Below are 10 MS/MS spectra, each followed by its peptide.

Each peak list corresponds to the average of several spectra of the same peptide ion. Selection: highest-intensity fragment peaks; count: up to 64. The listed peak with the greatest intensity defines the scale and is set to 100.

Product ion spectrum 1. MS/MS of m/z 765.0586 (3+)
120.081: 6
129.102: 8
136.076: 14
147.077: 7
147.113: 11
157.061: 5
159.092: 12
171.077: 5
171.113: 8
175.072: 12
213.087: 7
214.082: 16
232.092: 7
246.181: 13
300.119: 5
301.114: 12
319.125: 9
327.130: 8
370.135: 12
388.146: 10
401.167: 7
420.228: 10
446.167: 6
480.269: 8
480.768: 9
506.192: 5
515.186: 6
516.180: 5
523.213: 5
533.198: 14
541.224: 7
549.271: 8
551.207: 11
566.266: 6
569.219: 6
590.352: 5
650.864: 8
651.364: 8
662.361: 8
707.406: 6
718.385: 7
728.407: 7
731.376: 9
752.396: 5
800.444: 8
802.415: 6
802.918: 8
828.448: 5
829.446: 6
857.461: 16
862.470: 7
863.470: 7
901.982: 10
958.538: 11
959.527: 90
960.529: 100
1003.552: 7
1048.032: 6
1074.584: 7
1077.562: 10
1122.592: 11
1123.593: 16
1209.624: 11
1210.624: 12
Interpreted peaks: 129.102 y1-18, 136.076 immonium Y, 147.113 y1, 159.092 immonium W, 171.113 a2, 246.181 y2, 590.352 y5, 731.376 y20^3, 800.444 y7-17, 802.415 y14^2, 802.918 y14^2 iso1, 1003.552 y8, 1048.032 y19^2, 1074.584 y9
Candidate: TPGGYTIWNTGAAWQVTKDVK
P(correct): 90%

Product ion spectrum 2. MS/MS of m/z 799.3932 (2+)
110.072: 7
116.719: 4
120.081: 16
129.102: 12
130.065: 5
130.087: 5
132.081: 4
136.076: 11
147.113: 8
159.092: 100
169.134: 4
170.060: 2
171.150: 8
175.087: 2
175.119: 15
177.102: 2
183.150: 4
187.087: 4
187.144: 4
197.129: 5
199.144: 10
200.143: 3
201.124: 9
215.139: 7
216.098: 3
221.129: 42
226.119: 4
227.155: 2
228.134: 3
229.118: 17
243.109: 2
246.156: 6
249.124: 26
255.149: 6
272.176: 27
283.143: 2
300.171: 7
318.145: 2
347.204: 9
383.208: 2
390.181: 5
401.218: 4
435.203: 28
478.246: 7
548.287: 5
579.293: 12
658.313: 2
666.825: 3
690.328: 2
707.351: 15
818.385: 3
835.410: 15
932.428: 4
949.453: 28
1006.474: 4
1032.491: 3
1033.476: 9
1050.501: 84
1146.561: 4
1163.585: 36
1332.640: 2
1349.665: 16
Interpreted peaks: 120.081 immonium F, 159.092 immonium W, 175.119 y1, 187.144 internal IT-28, 197.129 internal IT-18, 215.139 internal IT, 216.098 internal TN, 221.129 a2, 243.109 internal NQ, 246.156 y2, 249.124 b2, 272.176 internal WI-28, 300.171 internal WI, 347.204 y3, 383.208 internal WIT-18, 401.218 internal WIT, 435.203 b3, 478.246 y4, 548.287 b4, 579.293 y5, 666.825 y11-17^2, 690.328 y6-17, 707.351 y6, 818.385 y7-17, 835.410 y7, 932.428 y8-17, 949.453 y8, 1032.491 y9-18, 1033.476 y9-17, 1050.501 y9, 1146.561 y10-17, 1163.585 y10, 1332.640 y11-17, 1349.665 y11
Candidate: TFWITNQQTMTAR
P(correct): 99%

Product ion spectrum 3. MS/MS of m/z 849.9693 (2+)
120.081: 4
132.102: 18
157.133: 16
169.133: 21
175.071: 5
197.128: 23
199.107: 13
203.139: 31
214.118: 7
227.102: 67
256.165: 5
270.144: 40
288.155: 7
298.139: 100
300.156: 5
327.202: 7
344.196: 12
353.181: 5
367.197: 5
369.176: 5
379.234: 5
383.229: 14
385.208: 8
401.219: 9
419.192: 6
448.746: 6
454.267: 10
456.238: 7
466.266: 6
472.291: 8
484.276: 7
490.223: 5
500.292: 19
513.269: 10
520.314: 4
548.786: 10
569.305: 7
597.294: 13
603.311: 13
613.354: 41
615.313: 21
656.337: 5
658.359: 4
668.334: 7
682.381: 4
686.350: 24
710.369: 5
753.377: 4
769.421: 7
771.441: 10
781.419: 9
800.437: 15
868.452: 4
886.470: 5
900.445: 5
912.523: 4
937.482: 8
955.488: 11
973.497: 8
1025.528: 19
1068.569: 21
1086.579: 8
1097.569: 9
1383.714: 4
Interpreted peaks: 120.081 immonium F, 132.102 y1, 175.071 b2, 203.139 y2, 256.165 internal ALA, 270.144 b3-18, 288.155 b3, 298.139 internal PEA, 300.156 internal DAL, 344.196 internal PVF, 367.197 b4-18, 385.208 b4, 401.219 internal PVFG, 419.192 internal FGVD, 466.266 b5-18, 484.276 b5, 500.292 internal PVFGV, 613.354 y6, 615.313 internal PVFGVD, 769.421 b8-18, 955.488 b10-18, 973.497 b10, 1086.579 b11, 1383.714 b14
Candidate: SSIPVFGVDALPEALAL
P(correct): 99%

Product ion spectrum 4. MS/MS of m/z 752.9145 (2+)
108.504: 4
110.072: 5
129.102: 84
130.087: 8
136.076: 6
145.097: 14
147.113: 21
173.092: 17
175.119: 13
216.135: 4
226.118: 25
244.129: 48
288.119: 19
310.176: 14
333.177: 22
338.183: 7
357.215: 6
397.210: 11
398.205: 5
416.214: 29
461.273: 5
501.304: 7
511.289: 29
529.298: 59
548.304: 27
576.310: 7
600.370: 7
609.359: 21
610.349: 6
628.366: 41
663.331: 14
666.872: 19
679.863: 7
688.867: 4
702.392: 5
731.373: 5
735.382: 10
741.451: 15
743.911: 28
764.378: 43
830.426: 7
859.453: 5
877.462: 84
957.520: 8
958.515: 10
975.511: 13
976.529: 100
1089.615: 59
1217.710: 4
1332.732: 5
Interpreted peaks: 129.102 y1-18, 130.087 y1-17, 145.097 a2, 147.113 y1, 173.092 b2, 216.135 internal SK, 244.129 internal DK, 288.119 b3, 333.177 y3, 357.215 internal DKL, 398.205 b4-18, 416.214 b4, 461.273 y4, 501.304 a5, 511.289 b5-18, 529.298 b5, 548.304 y5, 600.370 a6, 609.359 y11^2, 628.366 b6, 663.331 y6, 666.872 y12^2, 679.863 b13^2, 702.392 y13^2, 741.451 b7, 743.911 prec-18^2, 764.378 y7, 859.453 y8-18, 877.462 y8, 957.520 b9, 958.515 y9-18, 976.529 y9, 1089.615 y10, 1217.710 y11, 1332.732 y12
Candidate: TADKLVLTDSKGEK
P(correct): 99%

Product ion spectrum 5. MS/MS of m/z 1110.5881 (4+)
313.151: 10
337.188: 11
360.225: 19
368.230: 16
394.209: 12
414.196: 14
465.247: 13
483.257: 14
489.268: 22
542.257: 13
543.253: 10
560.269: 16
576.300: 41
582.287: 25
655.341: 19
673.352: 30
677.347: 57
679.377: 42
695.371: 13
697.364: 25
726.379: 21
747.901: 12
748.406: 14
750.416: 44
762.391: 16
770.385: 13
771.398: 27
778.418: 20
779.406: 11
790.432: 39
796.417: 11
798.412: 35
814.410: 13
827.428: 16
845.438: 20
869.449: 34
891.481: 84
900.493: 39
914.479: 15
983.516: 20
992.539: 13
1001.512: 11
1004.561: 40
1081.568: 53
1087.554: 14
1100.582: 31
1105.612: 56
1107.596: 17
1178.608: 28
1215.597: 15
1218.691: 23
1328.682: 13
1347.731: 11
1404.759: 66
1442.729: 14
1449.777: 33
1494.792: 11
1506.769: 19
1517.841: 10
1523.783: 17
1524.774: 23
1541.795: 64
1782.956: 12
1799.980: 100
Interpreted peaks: 313.151 b3-18, 360.225 y3, 414.196 b4-18, 489.268 y4, 542.257 b5-18, 560.269 b5, 576.300 y5, 582.287 internal PANIGE, 655.341 b6-18, 673.352 b6, 677.347 y6, 726.379 b7-18, 750.416 y14-18^2, 790.432 y7, 827.428 b8-18, 845.438 b8, 891.481 y8, 900.493 y17^2, 1004.561 y9, 1105.612 y10, 1215.597 b12, 1218.691 y11, 1328.682 b13, 1347.731 y12, 1404.759 y13, 1442.729 b14, 1449.777 y29^2, 1517.841 y14, 1523.783 b15-18, 1524.774 b15-17, 1541.795 b15, 1782.956 y17-17, 1799.980 y17
Candidate: TQTTQLATGGQQLNVPGISGPVAAYSVPANIGELTLTLTSEVNK
P(correct): 90%

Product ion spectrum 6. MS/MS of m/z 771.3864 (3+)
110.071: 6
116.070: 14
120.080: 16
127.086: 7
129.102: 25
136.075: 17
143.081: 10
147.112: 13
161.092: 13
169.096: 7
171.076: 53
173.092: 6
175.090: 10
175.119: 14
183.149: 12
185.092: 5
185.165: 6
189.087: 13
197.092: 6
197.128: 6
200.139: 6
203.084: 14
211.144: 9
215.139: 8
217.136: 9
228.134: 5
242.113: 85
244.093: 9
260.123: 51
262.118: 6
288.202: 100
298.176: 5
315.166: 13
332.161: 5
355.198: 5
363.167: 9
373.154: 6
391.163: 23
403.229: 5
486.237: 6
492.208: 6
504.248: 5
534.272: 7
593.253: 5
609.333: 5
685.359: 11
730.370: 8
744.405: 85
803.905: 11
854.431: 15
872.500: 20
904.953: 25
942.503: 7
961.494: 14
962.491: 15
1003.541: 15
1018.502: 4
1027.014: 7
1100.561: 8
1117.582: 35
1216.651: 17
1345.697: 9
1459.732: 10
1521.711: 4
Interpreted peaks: 120.080 immonium F, 161.092 a2, 171.076 b2-18, 173.092 internal TA, 175.090 internal AM-28, 175.119 y1, 183.149 internal PI-28, 189.087 b2, 197.128 internal LT-18, 203.084 internal AM, 211.144 internal PI, 215.139 internal LT, 242.113 b3-18, 244.093 internal NE, 260.123 b3, 262.118 internal FN, 288.202 y2, 363.167 a4, 373.154 b4-18, 391.163 b4, 403.229 y3, 486.237 b5-18, 492.208 internal TFNE, 504.248 b5, 534.272 y4, 730.370 y12^2, 744.405 y6, 803.905 y13^2, 854.431 y14^2, 872.500 y7, 904.953 y15^2, 961.494 y16^2, 1003.541 y8, 1018.502 y17-17^2, 1027.014 y17^2, 1100.561 y9-17, 1117.582 y9, 1216.651 y10, 1345.697 y11, 1459.732 y12
Candidate: STAMLTTFNEVNMKPIMDLR
P(correct): 99%

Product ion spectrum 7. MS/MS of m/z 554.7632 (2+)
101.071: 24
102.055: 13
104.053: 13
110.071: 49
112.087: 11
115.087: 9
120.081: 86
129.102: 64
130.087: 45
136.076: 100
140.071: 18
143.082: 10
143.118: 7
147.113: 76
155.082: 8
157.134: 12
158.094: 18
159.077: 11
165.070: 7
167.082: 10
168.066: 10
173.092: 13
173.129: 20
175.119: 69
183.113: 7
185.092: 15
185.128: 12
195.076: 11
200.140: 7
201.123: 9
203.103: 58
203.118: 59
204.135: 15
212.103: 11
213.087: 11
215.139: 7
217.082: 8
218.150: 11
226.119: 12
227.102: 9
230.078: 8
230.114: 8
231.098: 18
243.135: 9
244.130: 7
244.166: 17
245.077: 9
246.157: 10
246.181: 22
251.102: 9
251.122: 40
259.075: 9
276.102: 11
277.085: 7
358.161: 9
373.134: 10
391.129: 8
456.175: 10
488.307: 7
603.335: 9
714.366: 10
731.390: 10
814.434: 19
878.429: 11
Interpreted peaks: 101.071 immonium Q, 102.055 immonium E, 104.053 immonium M, 129.102 y1-18, 130.087 y1-17, 147.113 y1, 203.103 a2, 213.087 b2-18, 231.098 b2, 246.181 y2, 358.161 internal DEL, 373.134 internal QDE, 391.129 internal M[Oxidation]QD, 488.307 y4, 603.335 y5, 714.366 y6-17, 731.390 y6, 814.434 y7-64, 878.429 y7
Candidate: TEM[Oxidation]QDELVK
P(correct): 99%

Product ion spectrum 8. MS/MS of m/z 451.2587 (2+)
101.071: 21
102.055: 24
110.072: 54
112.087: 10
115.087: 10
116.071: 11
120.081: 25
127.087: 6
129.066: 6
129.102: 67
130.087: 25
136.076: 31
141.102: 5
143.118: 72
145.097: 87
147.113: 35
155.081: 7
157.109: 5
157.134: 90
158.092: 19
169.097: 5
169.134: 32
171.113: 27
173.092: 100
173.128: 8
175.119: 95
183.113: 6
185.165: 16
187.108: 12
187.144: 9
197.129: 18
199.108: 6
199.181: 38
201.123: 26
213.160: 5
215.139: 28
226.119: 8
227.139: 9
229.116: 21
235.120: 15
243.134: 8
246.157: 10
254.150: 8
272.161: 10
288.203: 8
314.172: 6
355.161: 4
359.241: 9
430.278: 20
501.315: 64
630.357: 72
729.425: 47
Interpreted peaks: 102.055 immonium E, 112.087 immonium R-17, 143.118 internal AV-28, 145.097 a2, 155.081 b2-18, 157.109 y1-18, 158.092 y1-17, 171.113 internal AV, 173.092 b2, 175.119 y1, 201.123 internal VE-28, 229.116 internal VE, 246.157 y2, 254.150 b3-18, 272.161 b3, 359.241 y3, 430.278 y4, 501.315 y5, 630.357 y6, 729.425 y7
Candidate: TAVEAAIAR
P(correct): 99%

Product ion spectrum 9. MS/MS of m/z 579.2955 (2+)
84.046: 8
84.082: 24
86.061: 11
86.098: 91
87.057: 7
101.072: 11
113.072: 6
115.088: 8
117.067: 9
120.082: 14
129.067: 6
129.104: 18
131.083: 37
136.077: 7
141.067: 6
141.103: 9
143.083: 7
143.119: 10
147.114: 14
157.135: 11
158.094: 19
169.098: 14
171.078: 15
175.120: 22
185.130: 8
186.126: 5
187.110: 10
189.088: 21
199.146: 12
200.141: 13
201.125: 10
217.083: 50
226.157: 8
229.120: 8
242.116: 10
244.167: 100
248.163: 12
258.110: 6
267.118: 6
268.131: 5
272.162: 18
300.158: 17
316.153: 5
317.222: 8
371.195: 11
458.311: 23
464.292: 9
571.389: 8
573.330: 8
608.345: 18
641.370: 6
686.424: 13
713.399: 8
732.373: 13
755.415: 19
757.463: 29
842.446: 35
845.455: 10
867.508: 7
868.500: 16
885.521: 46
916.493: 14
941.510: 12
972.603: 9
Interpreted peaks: 84.082 immonium K-17, 86.098 immonium L/I, 120.082 immonium F, 129.104 y1-18, 147.114 y1, 189.088 a2, 217.083 b2, 316.153 b3, 317.222 y3, 464.292 y4, 608.345 y6, 755.415 y7, 842.446 y8, 941.510 y9
Candidate: TDVSFGSFGLK
P(correct): 99%

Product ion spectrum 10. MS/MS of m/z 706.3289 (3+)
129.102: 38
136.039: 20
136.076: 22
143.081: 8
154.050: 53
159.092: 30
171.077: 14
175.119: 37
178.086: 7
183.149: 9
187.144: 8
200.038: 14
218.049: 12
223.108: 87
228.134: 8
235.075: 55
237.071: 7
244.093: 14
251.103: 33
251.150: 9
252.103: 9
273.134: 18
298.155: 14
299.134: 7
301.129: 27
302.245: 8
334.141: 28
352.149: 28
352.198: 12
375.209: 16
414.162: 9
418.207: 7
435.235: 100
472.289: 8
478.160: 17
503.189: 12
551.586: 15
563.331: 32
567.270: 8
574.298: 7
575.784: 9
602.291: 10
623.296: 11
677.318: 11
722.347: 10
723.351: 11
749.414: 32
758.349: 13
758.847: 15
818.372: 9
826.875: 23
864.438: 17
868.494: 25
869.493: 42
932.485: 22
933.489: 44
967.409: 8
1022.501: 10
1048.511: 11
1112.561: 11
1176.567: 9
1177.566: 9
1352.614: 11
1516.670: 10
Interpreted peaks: 136.076 immonium Y, 159.092 immonium W, 175.119 y1, 223.108 a2, 244.093 internal DQ, 251.103 b2, 251.150 internal IH, 252.103 b2 iso1, 273.134 internal HY-28, 301.129 internal HY, 334.141 b3-18, 352.149 b3, 352.198 internal TIH, 375.209 y5^2, 418.207 y3-17, 435.235 y3, 503.189 internal HYSD, 563.331 y4, 567.270 y9-17^2, 574.298 a5, 575.784 y9^2, 602.291 b5, 677.318 y16^3, 749.414 y5, 758.349 y12^2, 758.847 y12^2 iso1, 818.372 y13-17^2, 826.875 y13^2, 864.438 y6, 967.409 b8, 1022.501 y8, 1352.614 y11
Candidate: SYTIHYSDQGTDWKPYR
P(correct): 99%

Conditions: Source species: Escherichia coli. MS2 fragmentation method: HCD.